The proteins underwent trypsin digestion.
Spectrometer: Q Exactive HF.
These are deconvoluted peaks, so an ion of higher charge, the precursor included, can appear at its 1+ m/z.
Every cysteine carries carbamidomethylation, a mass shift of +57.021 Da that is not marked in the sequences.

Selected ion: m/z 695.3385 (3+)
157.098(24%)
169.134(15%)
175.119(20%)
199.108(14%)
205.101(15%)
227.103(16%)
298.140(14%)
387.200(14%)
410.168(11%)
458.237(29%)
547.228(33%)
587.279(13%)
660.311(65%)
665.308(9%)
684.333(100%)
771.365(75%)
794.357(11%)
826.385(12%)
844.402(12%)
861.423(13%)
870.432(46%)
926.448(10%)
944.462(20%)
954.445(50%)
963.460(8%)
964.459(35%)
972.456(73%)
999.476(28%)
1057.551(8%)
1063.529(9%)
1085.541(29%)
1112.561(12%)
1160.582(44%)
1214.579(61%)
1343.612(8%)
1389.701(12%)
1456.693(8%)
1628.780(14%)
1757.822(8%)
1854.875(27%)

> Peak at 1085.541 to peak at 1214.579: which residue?
The observed gap, 129.038, agrees with the residue mass of glutamate (E), 129.043.

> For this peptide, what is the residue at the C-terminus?
Arginine [R].

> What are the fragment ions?
y1 = 175.119, y3 = 387.200, y4 = 458.237, y5 = 587.279, y6 = 684.333, y7 = 771.365, y8 = 870.432, y9 = 999.476, y10 = 1112.561, b3 = 410.168, b4 = 547.228, b5 = 660.311, b7 = 844.402, b8 = 972.456, b9 = 1085.541, b10 = 1214.579, b7-H2O = 826.385, b8-H2O = 954.445, a8 = 944.462, a9 = 1057.551, int PE-CO = 199.108, int PE = 227.103, int PEA = 298.140

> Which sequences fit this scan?
#1 (ac)-TEHHLPSQLEVSPEAPDR | 99%